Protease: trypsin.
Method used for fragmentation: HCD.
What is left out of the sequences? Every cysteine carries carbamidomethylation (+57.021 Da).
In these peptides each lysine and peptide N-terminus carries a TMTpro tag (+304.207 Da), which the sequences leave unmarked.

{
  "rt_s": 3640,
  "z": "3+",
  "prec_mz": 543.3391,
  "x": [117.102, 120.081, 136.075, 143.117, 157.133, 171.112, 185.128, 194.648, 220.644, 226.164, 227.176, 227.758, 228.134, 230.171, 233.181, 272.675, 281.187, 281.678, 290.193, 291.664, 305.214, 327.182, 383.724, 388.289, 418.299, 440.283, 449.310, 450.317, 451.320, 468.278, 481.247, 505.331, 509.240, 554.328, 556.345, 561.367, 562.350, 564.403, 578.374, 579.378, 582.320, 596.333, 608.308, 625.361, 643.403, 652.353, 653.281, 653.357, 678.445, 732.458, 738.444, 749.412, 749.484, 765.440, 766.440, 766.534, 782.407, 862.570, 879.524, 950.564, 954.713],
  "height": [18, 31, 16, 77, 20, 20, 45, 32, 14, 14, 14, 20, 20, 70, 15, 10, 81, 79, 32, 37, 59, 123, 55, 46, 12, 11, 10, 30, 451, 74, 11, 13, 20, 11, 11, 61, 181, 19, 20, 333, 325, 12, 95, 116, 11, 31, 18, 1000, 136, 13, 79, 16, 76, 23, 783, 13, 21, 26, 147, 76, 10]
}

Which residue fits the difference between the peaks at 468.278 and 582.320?
The peaks are 114.042 apart, matching asparagine (N) with residue mass 114.043.

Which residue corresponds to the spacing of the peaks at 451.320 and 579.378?
Observed 128.058, residue mass 128.059, matched to glutamine (Q).

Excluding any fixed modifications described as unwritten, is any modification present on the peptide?
No, none to report.

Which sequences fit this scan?
  YNALLAVQK [near certain, 99%]

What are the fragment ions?
  136.075 immonium Y
  143.117 internal-AV-CO
  157.133 internal-AL-CO
  171.112 internal-AV
  185.128 internal-AL
  226.164 y1^2
  227.176 internal-LL
  228.134 internal-VQ
  281.678 y2-NH3^2
  290.193 y2^2
  305.214 whole tag
  440.283 a1
  451.320 y1
  468.278 b1
  554.328 a2
  561.367 y2-H2O
  562.350 y2-NH3
  579.378 y2
  582.320 b2
  625.361 a3
  653.357 b3
  678.445 y3
  732.458 y4-NH3
  738.444 a4
  749.412 b4-NH3
  749.484 y4
  766.440 b4
  862.570 y5
  879.524 b5
  950.564 b6